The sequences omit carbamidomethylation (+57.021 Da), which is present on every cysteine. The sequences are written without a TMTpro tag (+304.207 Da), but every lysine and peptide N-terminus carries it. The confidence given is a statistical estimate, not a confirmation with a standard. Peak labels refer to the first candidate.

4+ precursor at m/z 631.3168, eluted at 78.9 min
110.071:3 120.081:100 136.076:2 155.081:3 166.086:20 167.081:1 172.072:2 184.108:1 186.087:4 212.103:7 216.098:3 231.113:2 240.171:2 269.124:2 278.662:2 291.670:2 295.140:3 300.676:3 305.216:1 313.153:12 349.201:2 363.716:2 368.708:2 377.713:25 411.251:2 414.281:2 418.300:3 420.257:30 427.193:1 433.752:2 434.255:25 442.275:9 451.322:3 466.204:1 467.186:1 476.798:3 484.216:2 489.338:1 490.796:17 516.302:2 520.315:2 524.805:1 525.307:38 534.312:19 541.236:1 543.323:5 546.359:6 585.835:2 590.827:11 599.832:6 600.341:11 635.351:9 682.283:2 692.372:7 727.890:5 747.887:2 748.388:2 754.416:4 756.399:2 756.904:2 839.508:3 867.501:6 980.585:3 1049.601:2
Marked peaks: 166.086 y1 +F, 313.153 y2 +F, 442.275 b1 +H, 543.323 b2 +T, 600.341 b3 +G, 300.676 b3++, 349.201 b4++ +P, 754.416 b5 +G, 377.713 b5++, 867.501 b6 +I, 434.255 b6++, 980.585 b7 +L, 490.796 b7++, 534.312 b8++ +S, 599.832 b9++ +M, 635.351 b10++ +A, 692.372 b11++ +N, 727.890 b12++ +A, 756.399 b13++ +G, 682.283 y6-NH3, 525.307 b2-H2O, 291.670 b3-H2O++, 368.708 b5-H2O++, 1049.601 b8-H2O, 590.827 b9-H2O++, 747.887 b13-NH3++, 414.281 a1, 839.508 a6, 155.081 GP internal, 172.072 NG internal, 184.108 PN-CO internal, 186.087 AN internal, 212.103 PN internal, 216.098 NT internal, 269.124 GPN internal, 427.193 PNTN internal, 484.216 PNTNG internal, 110.071 immonium H, 120.081 immonium F, 305.216 cleaved tag, 748.388 b13-NH3++ M+1, 756.904 b13++ M+1
Sequence: HTGPGILSMANAGPNTNGSQFF [high, 99%]
Theoretical neutral mass: 2521.2344 Da
Intensity explained: 84%
Cleavages seen: 15 of 21
Precursor neutral mass: 2521.238 Da
Termini: one end was not made by the enzyme

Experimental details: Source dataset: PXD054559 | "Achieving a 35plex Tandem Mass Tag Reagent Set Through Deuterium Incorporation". Taxon: Homo sapiens. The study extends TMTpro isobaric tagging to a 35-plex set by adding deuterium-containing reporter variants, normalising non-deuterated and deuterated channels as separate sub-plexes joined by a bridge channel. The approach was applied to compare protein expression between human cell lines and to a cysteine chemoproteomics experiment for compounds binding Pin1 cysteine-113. Sample conditions: material: cells. The peptides come from proteins digested with trypsin. How were the ions fragmented? By HCD.